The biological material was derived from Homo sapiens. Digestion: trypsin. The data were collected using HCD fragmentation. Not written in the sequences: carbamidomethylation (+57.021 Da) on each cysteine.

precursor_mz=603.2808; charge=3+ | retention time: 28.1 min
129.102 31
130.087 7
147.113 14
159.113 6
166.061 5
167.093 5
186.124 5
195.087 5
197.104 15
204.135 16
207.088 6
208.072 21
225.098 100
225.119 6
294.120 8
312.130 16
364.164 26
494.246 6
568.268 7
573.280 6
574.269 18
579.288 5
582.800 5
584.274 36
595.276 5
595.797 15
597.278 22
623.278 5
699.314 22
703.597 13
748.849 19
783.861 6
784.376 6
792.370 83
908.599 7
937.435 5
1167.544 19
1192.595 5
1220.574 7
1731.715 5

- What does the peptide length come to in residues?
  It contains 15 residues.

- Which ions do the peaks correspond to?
  225.098 = b2, 792.370 = y13++, 584.274 = y9++, 129.102 = y1-H2O, 364.164 = y3, 699.314 = y11++, 597.278 = precursor-H2O+++, 748.849 = y12++, 1167.544 = y9, 574.269 = y5-NH3, 204.135 = y2, 312.130 = b3, 197.104 = a2, 147.113 = y1, 294.120 = b3-H2O, 130.087 = y1-NH3, 207.088 = b2-H2O, 783.861 = y13-NH3++, 623.278 = b6-H2O, 186.124 = y2-H2O

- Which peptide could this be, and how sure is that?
  SHSVTEPYRCNICGK
How sure: near certain, 99%

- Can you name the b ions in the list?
  b2 and b3.

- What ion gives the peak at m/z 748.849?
  What appears at m/z 748.849 is y12++, namely the last 12 residues (VTEPYRCNICGK), charge 2+.